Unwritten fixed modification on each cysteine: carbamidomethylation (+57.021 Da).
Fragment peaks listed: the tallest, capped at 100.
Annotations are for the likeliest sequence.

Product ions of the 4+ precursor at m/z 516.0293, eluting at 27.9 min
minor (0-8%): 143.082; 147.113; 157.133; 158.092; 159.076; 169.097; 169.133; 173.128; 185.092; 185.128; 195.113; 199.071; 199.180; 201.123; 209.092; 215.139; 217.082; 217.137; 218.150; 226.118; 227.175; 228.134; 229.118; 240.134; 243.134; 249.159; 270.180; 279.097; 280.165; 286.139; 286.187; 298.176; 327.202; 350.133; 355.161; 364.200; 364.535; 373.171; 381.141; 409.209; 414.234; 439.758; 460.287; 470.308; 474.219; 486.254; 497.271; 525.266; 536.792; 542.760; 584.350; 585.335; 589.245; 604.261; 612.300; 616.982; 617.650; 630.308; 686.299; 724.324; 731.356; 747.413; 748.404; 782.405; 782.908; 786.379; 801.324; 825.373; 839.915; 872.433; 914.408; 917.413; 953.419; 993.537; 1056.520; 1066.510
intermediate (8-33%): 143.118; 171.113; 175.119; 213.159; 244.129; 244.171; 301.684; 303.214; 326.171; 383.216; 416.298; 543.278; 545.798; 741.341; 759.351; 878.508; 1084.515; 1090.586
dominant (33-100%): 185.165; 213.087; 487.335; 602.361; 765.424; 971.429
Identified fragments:
y_1	175.12
y_2	303.21
y_3	416.30
y_4	487.34
y_4++	244.17
y_5	602.36
y_5++	301.68
y_6	765.42
y_6++	383.22
y_7	878.51
y_7++	439.76
y_8	993.54
y_8++	497.27
y_9	1090.59
y_9++	545.80
y_9+++	364.20
y_13++	782.41
y_14++	839.92
y_16+++	616.98
b_2	213.16
b_3	270.18
b_9++	486.25
y_1-NH3	158.09
y_2-NH3	286.19
y_4-NH3	470.31
y_5-NH3	585.34
y_6-NH3	748.40
y_9-H2O++	536.79
a_2	185.17
int. IG-CO	143.12
int. AI-CO	157.13
int. IG	171.11
int. PD-CO	185.09
int. AI	185.13
int. ES-H2O	199.07
int. LD-CO	201.12
int. PD	213.09
int. ES	217.08
int. LD	229.12
int. DK	244.13
int. YN[Deamidated]	279.10
int. GLD	286.14
int. PDI	326.17
int. YN[Deamidated]A	350.13
int. DKE-H2O	355.16
int. DKE	373.17
int. GLDK	414.23
int. KESE	474.22
int. PDIYN[Deamidated]	604.26
y_13++ isotope	782.91
Leading candidate: VIGLDKESEPDIYN[Deamidated]AIKR
Confidence: 0.99
Mods: deamidation on N14; Mass error: +4.4 ppm; Intensity explained: 71%; From protein: Phosphoenolpyruvate carboxykinase (ATP) (pckA, C7GDF5); Measured neutral mass: 2060.088 Da; Order not shown by the fragments: V1-I2, K6-E9

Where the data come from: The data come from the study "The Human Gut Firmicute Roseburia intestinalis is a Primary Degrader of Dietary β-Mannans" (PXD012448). The specimen is from Roseburia intestinalis L1-82. Experimental condition: strain: L1-82; genome: PRJNA30005; medium: YCFA with 0.5% glucose; time: mid-exponential phase. Cleavage enzyme: trypsin. Spectra from Q Exactive, fragmentation method HCD.